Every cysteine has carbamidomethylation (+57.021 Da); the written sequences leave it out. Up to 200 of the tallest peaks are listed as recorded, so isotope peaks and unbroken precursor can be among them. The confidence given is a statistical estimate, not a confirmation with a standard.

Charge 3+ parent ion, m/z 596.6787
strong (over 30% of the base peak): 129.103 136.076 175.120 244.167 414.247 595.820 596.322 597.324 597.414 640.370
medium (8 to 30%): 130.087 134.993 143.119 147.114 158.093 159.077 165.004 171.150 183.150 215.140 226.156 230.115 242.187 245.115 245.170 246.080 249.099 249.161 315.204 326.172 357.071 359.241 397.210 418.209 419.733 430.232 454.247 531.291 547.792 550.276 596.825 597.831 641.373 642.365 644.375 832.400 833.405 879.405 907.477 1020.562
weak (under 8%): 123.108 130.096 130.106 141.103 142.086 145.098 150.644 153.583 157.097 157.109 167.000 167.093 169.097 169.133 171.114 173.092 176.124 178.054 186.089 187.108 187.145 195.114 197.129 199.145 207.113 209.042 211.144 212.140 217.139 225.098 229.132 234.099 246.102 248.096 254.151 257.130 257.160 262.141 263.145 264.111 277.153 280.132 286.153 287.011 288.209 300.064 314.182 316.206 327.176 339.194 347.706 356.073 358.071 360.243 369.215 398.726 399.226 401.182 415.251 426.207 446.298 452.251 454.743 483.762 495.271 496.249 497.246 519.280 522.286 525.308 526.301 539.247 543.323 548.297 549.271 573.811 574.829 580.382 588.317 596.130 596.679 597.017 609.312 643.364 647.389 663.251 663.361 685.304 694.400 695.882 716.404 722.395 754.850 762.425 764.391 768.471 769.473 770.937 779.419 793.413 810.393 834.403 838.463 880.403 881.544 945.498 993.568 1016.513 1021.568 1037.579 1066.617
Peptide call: KTQHGGIGQLKPIDAPK - confident, 99%
Modified residues: none
Calculated mass: 1787.0054 Da
Intensity explained: 30%
Backbone bonds with an ion: 11 of 16
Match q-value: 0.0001
Taxon: Kuenenia stuttgartiensis
Residues whose order the peaks leave open: K1-H4, P12-I13
Labelled peaks: 129.103: y1-18, 130.087: y1-17, 130.106: y1-18 13C, 147.114: y1, 212.140: b2-18, 226.156: y2-18, 244.167: y2, 245.170: y2 13C, 315.204: y3, 316.206: y3 13C, 326.172: int PID, 327.176: int PID 13C, 397.210: int PIDA, 430.232: y4, 454.247: b9(2+), 495.271: b4, 525.308: y5-18, 574.829: b11(2+), 596.679: prec(3+), 597.017: prec(3+) 13C, 609.312: b6, 640.370: y6, 641.373: y6 13C, 647.389: y13(2+), 694.400: a7, 722.395: b7, 768.471: y7, 769.473: y7 13C, 770.937: y15-18(2+), 779.419: b8, 881.544: y8, 907.477: b9, 1020.562: b10, 1021.568: b10 13C
Likely interfering peptide: TGAYRPADLAR, charge 2, m/z 595.82; its peaks: 159.077: b2, 175.120: y1, 230.115: b3, 359.241: y3, 642.365: y6, 832.400: b8

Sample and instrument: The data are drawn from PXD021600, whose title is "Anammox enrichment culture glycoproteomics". Species in the dataset: Candidatus Kuenenia stuttgartensis and Candidatus Brocadia sapporoensis. Conditions of this sample: material: enrichment culture biomass. The digesting enzyme was trypsin. Data were collected with HCD fragmentation on Q Exactive.